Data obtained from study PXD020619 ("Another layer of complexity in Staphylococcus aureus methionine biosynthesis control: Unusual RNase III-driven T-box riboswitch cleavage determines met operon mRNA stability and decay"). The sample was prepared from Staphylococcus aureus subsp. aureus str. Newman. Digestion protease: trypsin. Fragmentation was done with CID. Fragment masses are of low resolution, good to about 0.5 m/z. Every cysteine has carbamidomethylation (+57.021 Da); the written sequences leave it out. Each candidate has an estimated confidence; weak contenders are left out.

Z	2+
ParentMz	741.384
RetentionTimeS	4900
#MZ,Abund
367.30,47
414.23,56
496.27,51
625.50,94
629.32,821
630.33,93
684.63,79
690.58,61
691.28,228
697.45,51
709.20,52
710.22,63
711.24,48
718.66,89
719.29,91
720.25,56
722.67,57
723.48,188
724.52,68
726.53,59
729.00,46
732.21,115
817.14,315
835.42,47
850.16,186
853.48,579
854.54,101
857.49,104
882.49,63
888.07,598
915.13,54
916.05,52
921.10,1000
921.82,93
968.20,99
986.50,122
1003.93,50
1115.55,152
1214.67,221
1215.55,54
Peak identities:
629.32,y5
857.49,y7
986.50,y8
1115.55,y9
1214.67,y10
367.30,b3
496.27,b4
625.50,b5
853.48,b7
835.42,b7-H2O
732.21,precursor-H2O++
630.33,y5 isotope
854.54,b7 isotope
1215.55,y10 isotope
Candidates:
1) (+26.02)-IKVEELDPENNR	very weak